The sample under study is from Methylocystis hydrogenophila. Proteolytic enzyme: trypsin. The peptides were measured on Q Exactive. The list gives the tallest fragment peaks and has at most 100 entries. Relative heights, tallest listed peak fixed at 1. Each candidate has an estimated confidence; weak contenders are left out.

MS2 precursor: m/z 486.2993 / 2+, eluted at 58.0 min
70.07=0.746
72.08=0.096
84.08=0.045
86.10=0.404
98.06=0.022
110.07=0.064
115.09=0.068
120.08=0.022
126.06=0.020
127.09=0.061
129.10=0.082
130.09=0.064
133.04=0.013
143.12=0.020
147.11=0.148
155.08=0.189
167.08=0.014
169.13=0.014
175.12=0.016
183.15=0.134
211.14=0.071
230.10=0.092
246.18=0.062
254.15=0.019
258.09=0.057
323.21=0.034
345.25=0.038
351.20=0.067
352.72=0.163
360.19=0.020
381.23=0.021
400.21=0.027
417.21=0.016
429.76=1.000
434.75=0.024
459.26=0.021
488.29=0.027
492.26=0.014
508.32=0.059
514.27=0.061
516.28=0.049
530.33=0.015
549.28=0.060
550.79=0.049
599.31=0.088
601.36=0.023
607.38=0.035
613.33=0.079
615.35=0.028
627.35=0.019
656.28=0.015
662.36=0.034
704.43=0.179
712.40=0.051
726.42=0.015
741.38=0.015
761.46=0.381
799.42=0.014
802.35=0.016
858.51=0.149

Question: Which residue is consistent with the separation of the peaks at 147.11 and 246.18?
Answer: Between the peaks lies a gap of 99.07, matching valine (V), for which the residue mass is 99.07.

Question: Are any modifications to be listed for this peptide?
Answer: Nope.

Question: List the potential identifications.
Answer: LPGPVYVVK - near certain, 99%

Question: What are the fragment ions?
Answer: immonium P = 70.07 | immonium V = 72.08 | immonium K-NH3 = 84.08 | immonium L/I = 86.10 | internal PG-CO = 127.09 | y1-H2O = 129.10 | y1-NH3 = 130.09 | y1 = 147.11 | internal PG = 155.08 | a2 = 183.15 | b2 = 211.14 | y2 = 246.18 | internal GPV = 254.15 | y3 = 345.25 | internal PGPV = 351.20 | y6^2 = 352.72 | internal PVY = 360.19 | y7^2 = 381.23 | internal GPVY = 417.21 | y8^2 = 429.76 | internal PVYV = 459.26 | y4 = 508.32 | internal PGPVY = 514.27 | y5 = 607.38 | internal PGPVYV = 613.33 | b6 = 627.35 | y6 = 704.43 | b7 = 726.42 | y7 = 761.46 | y8 = 858.51